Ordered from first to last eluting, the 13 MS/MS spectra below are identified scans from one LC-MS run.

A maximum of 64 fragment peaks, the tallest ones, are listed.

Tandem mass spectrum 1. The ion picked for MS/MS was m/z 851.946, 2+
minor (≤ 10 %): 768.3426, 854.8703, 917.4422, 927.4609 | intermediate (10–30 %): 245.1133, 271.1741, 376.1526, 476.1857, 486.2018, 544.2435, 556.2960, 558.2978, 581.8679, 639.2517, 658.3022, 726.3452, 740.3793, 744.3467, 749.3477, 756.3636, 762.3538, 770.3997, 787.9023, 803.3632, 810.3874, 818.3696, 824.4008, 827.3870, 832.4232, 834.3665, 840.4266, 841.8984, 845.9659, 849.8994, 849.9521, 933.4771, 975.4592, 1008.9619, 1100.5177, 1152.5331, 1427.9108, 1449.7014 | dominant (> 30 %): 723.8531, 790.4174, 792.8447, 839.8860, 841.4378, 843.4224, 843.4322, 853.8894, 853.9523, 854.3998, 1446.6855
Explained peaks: 933.4771 y9, 1446.6855 y14, 723.8531 y14++, 787.9023 y15++, 770.3997 b7, 841.4378 b8, 824.4008 b8-NH3, 843.4322 prec-NH3++
Suggested sequence: KKPSEEAAEISGTVEK
Reliability: fairly high, 90%

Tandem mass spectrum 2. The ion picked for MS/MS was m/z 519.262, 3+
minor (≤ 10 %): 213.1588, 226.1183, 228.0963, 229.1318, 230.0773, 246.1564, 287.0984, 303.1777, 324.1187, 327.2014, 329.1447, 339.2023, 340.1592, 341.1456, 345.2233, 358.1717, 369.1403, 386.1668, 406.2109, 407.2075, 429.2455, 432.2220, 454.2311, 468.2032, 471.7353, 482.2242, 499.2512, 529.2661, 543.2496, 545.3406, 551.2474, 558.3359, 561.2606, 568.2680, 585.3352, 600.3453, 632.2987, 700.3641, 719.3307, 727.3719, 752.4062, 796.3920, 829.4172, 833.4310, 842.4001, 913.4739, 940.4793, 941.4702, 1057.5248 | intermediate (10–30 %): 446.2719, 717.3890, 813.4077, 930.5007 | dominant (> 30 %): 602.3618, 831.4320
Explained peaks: 303.1777 y3, 432.2220 y4, 561.2606 y5, 632.2987 y6, 719.3307 y7, 1057.5248 y10, 529.2661 y10++, 499.2512 b5, 543.2496 y5-H2O, 471.7353 y9-H2O++, 482.2242 b5-NH3, 454.2311 b9-NH3++
Suggested sequence: DGTPKPQLSAEEAGR
Reliability: fairly high, 90%

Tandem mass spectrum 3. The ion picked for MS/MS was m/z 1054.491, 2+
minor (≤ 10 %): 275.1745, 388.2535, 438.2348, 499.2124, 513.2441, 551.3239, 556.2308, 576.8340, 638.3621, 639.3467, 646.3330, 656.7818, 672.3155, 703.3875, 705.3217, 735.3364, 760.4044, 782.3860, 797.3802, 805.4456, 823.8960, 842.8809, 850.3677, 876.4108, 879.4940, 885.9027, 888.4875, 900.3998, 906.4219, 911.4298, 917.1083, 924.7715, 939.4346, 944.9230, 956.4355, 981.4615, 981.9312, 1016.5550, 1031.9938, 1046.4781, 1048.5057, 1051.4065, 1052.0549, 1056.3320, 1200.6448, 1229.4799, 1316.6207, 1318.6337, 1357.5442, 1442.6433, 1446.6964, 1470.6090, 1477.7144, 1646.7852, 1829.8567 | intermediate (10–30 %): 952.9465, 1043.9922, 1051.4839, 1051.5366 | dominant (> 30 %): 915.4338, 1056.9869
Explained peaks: 275.1745 y2, 388.2535 y3, 551.3239 y4, 638.3621 y5, 879.4940 y7, 1016.5550 y8, 1446.6964 y12, 1829.8567 y16, 915.4338 y16++, 1229.4799 b11, 1357.5442 b12, 1470.6090 b13, 906.4219 y16-H2O++, 1442.6433 a13, 499.2124 internal-PSQAD
Suggested sequence: FMPSQADDEAHQLSYLQK
Reliability: high, 99%

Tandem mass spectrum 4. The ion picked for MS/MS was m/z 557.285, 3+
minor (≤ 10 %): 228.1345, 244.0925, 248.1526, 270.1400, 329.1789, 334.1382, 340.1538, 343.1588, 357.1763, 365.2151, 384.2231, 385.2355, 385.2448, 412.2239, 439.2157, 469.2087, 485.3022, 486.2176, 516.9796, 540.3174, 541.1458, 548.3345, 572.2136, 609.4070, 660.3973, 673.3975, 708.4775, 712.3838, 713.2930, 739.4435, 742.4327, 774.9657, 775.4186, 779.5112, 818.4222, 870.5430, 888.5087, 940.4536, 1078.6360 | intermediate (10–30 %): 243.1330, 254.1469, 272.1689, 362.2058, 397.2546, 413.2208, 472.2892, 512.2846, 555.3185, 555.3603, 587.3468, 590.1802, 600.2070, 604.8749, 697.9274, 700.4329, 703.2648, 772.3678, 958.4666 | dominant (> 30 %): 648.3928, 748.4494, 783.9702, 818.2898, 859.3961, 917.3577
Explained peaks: 397.2546 y3, 512.2846 y4, 772.3678 y6, 859.3961 y7, 958.4666 y8, 712.3838 b6, 940.4536 y8-H2O
Suggested sequence: LLELNEVSMEDHIK
Reliability: fairly high, 90%

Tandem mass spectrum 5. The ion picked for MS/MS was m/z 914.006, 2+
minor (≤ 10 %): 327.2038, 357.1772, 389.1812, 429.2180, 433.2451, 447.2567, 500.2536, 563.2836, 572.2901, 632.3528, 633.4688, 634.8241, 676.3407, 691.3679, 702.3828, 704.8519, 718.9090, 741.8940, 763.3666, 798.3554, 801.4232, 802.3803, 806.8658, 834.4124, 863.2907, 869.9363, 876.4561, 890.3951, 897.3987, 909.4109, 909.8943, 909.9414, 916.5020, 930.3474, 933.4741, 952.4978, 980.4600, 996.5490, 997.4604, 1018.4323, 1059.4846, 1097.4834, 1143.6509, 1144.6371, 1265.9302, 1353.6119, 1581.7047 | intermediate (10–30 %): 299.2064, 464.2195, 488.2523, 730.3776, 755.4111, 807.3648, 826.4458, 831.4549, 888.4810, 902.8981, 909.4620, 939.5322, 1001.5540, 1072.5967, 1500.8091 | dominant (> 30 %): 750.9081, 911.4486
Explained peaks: 831.4549 y8, 888.4810 y9, 1001.5540 y10, 1072.5967 y11, 1143.6509 y12, 702.3828 y14++, 1500.8091 y15, 750.9081 y15++, 327.2038 b4, 755.4111 b8, 826.4458 b9, 939.5322 b10, 996.5490 b11, 718.9090 y15-CH4SO++, 741.8940 y15-H2O++, 299.2064 a4, 429.2180 internal-PM[Oxidation]LA, 500.2536 internal-PM[Oxidation]LAA
Suggested sequence: VGGIPM[Oxidation]LAALGPTGQTVTK
Reliability: fairly high, 90%

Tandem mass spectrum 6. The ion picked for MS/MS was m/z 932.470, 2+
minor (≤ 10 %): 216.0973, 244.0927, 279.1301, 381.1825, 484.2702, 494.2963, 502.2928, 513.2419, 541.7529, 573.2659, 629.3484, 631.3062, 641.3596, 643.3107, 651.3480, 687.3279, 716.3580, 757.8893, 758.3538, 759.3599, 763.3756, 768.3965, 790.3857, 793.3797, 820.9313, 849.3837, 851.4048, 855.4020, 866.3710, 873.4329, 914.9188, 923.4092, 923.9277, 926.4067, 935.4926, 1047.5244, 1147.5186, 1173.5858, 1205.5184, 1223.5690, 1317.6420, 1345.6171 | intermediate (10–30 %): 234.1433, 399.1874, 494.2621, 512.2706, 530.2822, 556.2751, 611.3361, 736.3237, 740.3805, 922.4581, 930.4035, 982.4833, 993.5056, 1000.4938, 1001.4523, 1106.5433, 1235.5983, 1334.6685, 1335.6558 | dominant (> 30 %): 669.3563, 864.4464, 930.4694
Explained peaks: 234.1433 y2, 494.2963 y4, 864.4464 y8, 1106.5433 y10, 1235.5983 y11, 1334.6685 y12, 530.2822 b5, 629.3484 b6, 1000.4938 b9, 1317.6420 y12-NH3, 399.1874 b4-H2O, 512.2706 b5-H2O, 611.3361 b6-H2O, 740.3805 b7-H2O, 855.4020 b8-NH3, 982.4833 b9-H2O, 631.3062 internal-PGTDFI
Suggested sequence: ELSSIVENQPGTDFISK
Reliability: fairly high, 90%

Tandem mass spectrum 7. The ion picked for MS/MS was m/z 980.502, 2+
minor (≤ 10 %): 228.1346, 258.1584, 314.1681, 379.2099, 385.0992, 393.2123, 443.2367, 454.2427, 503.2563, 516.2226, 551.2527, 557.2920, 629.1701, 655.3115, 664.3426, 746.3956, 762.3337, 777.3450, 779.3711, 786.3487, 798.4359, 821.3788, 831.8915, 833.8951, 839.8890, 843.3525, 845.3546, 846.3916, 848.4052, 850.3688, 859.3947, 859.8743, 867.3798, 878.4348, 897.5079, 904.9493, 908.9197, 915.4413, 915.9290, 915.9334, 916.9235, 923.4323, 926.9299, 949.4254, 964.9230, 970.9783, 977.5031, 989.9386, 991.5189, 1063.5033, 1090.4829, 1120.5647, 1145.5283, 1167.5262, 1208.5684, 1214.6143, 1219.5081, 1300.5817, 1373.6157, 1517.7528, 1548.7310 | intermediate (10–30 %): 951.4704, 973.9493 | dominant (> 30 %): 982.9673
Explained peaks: 443.2367 y4, 746.3956 y7, 1063.5033 y10, 557.2920 b5, 798.4359 b7, 897.5079 b8, 1214.6143 b11, 1517.7528 b14, 915.4413 y9-NH3, 1145.5283 y11-NH3
Suggested sequence: KEAIDQIVMADFGVPGNR
Reliability: fairly high, 90%

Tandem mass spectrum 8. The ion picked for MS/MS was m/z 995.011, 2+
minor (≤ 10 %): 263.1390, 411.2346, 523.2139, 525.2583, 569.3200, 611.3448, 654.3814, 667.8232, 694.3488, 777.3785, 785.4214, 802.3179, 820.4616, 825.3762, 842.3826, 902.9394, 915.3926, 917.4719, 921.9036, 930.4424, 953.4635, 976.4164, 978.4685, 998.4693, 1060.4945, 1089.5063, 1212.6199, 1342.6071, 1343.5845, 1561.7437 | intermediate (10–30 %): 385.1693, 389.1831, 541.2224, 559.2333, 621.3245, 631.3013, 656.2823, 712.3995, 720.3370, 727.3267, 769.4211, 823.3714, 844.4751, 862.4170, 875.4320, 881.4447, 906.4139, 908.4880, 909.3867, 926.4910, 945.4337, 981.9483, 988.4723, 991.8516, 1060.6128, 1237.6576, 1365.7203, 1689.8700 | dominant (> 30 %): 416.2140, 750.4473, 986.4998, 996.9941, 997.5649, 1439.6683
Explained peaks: 631.3013 y6, 917.4719 y9, 881.4447 y17++, 654.3814 b6, 785.4214 b7, 1212.6199 b12-H2O, 986.4998 prec-NH3++
Suggested sequence: QVLAELMGMVSAKPNASDK
Reliability: fairly high, 90%

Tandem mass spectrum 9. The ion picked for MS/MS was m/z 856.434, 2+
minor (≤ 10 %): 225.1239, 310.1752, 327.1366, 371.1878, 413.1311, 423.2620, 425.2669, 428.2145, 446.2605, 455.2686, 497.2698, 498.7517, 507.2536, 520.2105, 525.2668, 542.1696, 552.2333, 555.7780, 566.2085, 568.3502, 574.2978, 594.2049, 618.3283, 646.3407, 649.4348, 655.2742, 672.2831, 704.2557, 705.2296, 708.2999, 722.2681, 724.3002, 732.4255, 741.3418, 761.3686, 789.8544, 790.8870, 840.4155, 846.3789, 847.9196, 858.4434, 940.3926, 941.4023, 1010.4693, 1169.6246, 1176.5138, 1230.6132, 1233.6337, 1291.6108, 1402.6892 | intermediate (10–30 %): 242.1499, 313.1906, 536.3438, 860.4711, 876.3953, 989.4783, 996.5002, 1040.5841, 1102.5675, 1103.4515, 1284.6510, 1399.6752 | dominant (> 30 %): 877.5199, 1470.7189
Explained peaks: 310.1752 y2, 423.2620 y3, 536.3438 y4, 649.4348 y5, 877.5199 y7, 1040.5841 y8, 1169.6246 y9, 1284.6510 y10, 1399.6752 y11, 1470.7189 y12, 242.1499 b2, 313.1906 b3, 428.2145 b4, 672.2831 b6, 1176.5138 b10, 1402.6892 b12, 790.8870 y13-H2O++, 225.1239 b2-NH3, 847.9196 prec-NH3++, 455.2686 internal-PMIL, 568.3502 internal-PMILL
Suggested sequence: LQADDEYPMILLYK
Reliability: high, 99%

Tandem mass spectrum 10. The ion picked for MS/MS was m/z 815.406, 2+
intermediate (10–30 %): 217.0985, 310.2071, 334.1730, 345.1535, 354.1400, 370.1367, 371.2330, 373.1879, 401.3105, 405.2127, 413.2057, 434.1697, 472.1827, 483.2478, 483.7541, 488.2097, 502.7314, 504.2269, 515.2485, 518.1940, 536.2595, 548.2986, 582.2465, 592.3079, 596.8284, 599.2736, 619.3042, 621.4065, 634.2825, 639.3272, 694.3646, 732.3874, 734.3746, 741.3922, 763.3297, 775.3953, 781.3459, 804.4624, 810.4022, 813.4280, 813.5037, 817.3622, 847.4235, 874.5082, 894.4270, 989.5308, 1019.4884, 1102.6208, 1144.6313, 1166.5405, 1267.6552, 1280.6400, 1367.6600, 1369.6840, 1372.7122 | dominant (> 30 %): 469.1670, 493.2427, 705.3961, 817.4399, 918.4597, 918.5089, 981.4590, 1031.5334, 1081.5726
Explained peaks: 634.2825 y6, 781.3459 y7, 894.4270 y8, 981.4590 y9, 1367.6600 y13, 334.1730 b3, 405.2127 b4, 536.2595 b5, 763.3297 y7-H2O
Suggested sequence: YVAAMISLFGEASDR
Reliability: fairly high, 90%

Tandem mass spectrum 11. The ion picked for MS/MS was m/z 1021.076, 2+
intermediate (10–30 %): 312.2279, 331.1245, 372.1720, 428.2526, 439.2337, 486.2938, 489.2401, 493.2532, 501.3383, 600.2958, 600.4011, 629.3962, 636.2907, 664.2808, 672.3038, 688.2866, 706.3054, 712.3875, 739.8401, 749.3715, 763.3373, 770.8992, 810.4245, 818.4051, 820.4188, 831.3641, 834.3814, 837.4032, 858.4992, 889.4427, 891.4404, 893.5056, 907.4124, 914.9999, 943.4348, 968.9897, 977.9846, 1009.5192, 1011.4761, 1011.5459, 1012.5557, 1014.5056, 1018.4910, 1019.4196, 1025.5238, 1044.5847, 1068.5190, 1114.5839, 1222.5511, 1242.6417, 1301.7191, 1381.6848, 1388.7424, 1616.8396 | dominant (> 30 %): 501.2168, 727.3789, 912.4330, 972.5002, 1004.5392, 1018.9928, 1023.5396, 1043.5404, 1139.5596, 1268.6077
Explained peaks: 629.3962 y5, 858.4992 y7, 1044.5847 y8, 1301.7191 y11, 1388.7424 y12, 1616.8396 y14, 914.9999 y16++, 312.2279 b3, 1114.5839 y9-NH3, 893.5056 b9-NH3, 1012.5557 prec-NH3++
Suggested sequence: VLVLNNSGLSWTQVEILR
Reliability: fairly high, 90%

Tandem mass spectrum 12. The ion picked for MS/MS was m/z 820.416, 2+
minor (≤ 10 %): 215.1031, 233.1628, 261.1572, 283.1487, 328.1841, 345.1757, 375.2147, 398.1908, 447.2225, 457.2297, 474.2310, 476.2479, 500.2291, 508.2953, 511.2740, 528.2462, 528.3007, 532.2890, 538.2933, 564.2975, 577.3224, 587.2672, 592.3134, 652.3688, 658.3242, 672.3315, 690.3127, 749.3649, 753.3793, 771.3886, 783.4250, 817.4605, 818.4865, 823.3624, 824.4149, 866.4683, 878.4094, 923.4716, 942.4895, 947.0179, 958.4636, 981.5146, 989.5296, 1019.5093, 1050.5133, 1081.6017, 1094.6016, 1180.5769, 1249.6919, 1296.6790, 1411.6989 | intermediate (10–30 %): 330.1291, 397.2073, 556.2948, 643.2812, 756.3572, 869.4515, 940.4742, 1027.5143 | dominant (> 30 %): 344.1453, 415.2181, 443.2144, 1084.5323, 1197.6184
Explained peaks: 397.2073 y3, 528.2462 y4, 643.2812 y5, 756.3572 y6, 869.4515 y7, 940.4742 y8, 1027.5143 y9, 1084.5323 y10, 1197.6184 y11, 1296.6790 y12, 1411.6989 y13, 344.1453 b3, 443.2144 b4, 556.2948 b5, 771.3886 b8, 923.4716 y8-NH3, 1180.5769 y11-NH3, 538.2933 b5-H2O, 753.3793 b8-H2O, 866.4683 b9-H2O, 415.2181 a4, 528.3007 a5, 215.1031 internal-DV, 328.1841 internal-DVL, 330.1291 internal-DDV
Suggested sequence: IDDVLGSALIDMYSK
Reliability: high, 99%

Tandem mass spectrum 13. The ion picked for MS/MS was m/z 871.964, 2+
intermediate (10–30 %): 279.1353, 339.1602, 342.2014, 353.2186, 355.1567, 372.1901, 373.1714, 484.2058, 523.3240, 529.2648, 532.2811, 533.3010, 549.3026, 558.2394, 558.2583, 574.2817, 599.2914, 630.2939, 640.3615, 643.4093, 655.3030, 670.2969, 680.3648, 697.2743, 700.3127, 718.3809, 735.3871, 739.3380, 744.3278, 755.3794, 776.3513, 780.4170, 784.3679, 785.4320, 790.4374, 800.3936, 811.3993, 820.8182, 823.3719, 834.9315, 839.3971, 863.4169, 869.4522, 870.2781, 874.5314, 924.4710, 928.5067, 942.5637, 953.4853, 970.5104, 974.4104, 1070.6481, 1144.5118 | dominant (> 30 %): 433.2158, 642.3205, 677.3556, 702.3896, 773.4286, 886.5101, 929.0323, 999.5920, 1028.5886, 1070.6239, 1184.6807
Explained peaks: 433.2158 y4, 532.2811 y5, 702.3896 y7, 773.4286 y8, 886.5101 y9, 999.5920 y10, 1070.6239 y11, 1184.6807 y12, 373.1714 b4, 744.3278 b7, 970.5104 b9, 677.3556 y13-NH3++, 355.1567 b4-H2O, 839.3971 b8-H2O, 953.4853 b9-NH3
Suggested sequence: DVASWNALIAGLVSGNR
Reliability: high, 99%

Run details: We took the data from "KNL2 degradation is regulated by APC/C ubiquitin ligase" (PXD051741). The sample was obtained from Arabidopsis thaliana. The sample: extract: IgG bead affinity purification, in-gel tryptic digest. Enzyme used for proteolysis: trypsin. Recorded on maXis.